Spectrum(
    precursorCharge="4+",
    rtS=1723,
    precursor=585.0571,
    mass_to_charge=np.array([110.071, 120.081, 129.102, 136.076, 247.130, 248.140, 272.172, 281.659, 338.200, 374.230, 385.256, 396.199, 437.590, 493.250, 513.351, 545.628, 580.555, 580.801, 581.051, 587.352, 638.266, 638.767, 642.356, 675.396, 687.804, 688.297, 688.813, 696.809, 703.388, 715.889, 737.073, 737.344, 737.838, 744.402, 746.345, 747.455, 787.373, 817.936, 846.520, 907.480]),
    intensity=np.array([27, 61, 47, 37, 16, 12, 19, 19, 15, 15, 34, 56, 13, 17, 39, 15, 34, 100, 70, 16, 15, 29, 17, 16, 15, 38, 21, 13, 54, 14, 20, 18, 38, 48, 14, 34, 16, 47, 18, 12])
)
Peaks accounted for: 272.17 -> y2 +PR, 385.26 -> y3 +L, 513.35 -> y4 +K, 747.46 -> y6 +YA, 374.23 -> y6 2+, 846.52 -> y7 +V, 587.35 -> y10 2+ +EVV, 437.59 -> y11 3+ +H, 696.81 -> b12 2+, 746.35 -> b13 2+ +V, 638.77 -> b11-NH3 2+, 687.80 -> b12-H2O 2+, 688.30 -> b12-NH3 2+, 737.34 -> b13-H2O 2+, 737.84 -> b13-NH3 2+, 787.37 -> b14-NH3 2+, 248.14 -> a2, 580.56 -> parent-H2O 4+, 580.80 -> parent-NH3 4+, 110.07 -> H immonium, 120.08 -> F immonium, 136.08 -> Y immonium, 581.05 -> parent-NH3 4+ isotope
Assignment: QFAHDLDEAHEVVVYAKLPR
Match confidence: 90%
Molecular formula: C106H161N29O31
Theoretical neutral mass: 2336.1913 Da
Error: +3.4 ppm
Bonds covered: 8 of 19
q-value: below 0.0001

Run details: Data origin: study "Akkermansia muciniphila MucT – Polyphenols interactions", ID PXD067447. Sample origin: Akkermansia muciniphila ATCC BAA-835. The peptides result from digestion with trypsin. The fragmentation method was HCD, and the measurements were made on Orbitrap Exploris 480.